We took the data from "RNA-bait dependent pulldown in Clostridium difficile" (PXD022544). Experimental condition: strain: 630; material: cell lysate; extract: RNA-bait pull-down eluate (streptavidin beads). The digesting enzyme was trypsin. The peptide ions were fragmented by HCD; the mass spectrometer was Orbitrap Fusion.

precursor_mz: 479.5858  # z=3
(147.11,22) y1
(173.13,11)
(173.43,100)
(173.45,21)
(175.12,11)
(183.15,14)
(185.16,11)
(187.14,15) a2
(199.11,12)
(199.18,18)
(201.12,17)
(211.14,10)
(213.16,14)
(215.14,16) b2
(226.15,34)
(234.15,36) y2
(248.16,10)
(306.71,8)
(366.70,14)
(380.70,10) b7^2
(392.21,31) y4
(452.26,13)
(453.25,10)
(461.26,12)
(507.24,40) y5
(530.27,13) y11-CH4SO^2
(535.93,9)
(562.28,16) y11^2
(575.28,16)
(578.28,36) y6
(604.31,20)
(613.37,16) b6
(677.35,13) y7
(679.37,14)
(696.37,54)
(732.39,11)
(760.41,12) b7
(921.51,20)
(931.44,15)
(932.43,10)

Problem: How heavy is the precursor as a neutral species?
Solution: A neutral mass of 1435.736 Da follows from (m/z − 1.00728) × 3.

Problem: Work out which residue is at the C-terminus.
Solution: Lysine, K.

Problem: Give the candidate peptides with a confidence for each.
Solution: LTVKGNM(ox)VAN(deam)GTSK, probability 0.99